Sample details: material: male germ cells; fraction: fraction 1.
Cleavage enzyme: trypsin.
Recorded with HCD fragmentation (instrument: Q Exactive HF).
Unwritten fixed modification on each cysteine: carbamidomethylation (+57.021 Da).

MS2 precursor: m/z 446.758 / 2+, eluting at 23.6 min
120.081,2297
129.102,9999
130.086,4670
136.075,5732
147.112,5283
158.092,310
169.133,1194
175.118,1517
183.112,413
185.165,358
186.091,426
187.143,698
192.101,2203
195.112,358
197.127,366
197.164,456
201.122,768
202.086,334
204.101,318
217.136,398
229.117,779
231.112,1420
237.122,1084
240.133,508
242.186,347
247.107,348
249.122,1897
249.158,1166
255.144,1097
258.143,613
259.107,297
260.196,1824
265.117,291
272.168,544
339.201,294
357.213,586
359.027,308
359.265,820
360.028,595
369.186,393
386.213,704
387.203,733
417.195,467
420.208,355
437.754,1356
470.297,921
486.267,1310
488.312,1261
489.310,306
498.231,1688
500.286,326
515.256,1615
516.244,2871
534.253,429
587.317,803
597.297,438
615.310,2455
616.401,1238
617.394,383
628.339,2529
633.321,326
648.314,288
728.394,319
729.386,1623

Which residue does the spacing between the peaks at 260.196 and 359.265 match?
It works out to 99.069, which fits valine (V) (residue mass 99.068).

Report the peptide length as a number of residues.
A total of 7 residues.

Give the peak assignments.
immonium F at 120.081, y1-18 at 129.102, y1-17 at 130.086, y1 at 147.112, y2-18 at 242.186, a2 at 249.122, b2-18 at 259.107, y2 at 260.196, int KEV-18 at 339.201, int KEV at 357.213, y3 at 359.265, b3-18 at 387.203, precursor-18^2+ at 437.754, y4-18 at 470.297, b4-18 at 516.244, b4 at 534.253, b5-18 at 615.310, y5 at 616.401, b5 at 633.321, b6-18 at 728.394, b6-17 at 729.386

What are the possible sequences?
EFKEVLK, 99%

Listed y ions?
y1, y2, y3 and y5.

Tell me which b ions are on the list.
b4 and b5.